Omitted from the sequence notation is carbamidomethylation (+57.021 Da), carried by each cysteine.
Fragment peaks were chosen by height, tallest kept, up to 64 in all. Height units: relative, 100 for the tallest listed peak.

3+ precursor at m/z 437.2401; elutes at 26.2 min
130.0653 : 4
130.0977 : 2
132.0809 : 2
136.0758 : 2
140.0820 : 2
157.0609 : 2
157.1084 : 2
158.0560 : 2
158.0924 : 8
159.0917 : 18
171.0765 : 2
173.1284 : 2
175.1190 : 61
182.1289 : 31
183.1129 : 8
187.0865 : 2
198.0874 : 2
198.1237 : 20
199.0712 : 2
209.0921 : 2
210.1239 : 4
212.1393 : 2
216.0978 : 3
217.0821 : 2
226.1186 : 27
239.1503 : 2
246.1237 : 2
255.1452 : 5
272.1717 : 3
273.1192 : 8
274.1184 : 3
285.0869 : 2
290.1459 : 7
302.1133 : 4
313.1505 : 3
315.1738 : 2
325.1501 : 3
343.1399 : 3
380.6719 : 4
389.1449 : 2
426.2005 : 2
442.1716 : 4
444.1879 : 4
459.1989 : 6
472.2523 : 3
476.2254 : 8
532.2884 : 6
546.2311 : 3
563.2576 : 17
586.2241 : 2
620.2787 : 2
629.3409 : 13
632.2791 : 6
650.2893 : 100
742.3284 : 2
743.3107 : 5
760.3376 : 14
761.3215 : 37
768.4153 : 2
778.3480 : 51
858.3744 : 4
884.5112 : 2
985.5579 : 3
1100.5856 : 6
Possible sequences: {"QVD(-18.01)TVRPPYPR": "50%", "none of these": "50%"}
Marked peaks: Y immonium 136.08, y1-18 157.11, y1-17 158.09, y1 175.12, b2-18 210.12, y2-17 255.15, y2 272.17, y5^2 315.17, b3 325.15, b4 426.20, y4 532.29, y5 629.34, y6-17 768.42, y7 884.51, y8 985.56

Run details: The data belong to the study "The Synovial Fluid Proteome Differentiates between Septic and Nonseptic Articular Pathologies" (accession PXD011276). The sample was taken from Equus caballus. The study profiles the equine synovial fluid proteome to find protein markers that separate septic from non-septic joint disease, and osteoarthritis from osteochondrosis. Synovial fluid from clinically diagnosed horses and from healthy abattoir joints was compared by label-free quantitative proteomics. The runs here cover the healthy, osteoarthritis and osteochondrosis groups. Sample conditions: material: synovial fluid; health: osteochondrosis; extract: ProteoMiner low-abundance protein enrichment, on-bead tryptic digest. The enzyme used for digestion was trypsin. Acquisition was done on Q Exactive.